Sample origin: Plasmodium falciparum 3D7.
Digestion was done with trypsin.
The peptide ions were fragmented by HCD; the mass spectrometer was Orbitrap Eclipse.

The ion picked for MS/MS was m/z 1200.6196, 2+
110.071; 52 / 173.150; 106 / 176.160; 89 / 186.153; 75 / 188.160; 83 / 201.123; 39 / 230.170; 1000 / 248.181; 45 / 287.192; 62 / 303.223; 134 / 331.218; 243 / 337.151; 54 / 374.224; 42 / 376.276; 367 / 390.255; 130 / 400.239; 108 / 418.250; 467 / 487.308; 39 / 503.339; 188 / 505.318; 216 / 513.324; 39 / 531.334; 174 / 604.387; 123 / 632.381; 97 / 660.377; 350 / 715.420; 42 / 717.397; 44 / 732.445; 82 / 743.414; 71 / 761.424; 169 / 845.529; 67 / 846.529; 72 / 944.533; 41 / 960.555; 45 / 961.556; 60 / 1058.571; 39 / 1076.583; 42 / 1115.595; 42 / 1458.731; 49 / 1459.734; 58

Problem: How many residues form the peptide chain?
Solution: The peptide is 17 residues long.

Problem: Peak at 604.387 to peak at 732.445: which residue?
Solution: A difference of 128.058 is observed; it matches glutamine (Q), residue mass 128.059.

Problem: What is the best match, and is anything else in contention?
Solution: (tmt)-TSIETIS(ph)NGIDDIQVEK(tmt) [98%]

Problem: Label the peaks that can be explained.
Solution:
| m/z | ion |
|---|---|
| 201.123 | int SI |
| 230.170 | whole tag |
| 303.223 | a1 |
| 331.218 | b1 |
| 376.276 | y1 |
| 390.255 | a2 |
| 400.239 | b2-H2O |
| 418.250 | b2 |
| 487.308 | y2-H2O |
| 503.339 | a3 |
| 505.318 | y2 |
| 513.324 | b3-H2O |
| 531.334 | b3 |
| 604.387 | y3 |
| 632.381 | a4 |
| 660.377 | b4 |
| 715.420 | y4-NH3 |
| 732.445 | y4 |
| 743.414 | b5-H2O |
| 761.424 | b5 |
| 845.529 | y5 |
| 846.529 | y5 isotope |
| 960.555 | y6 |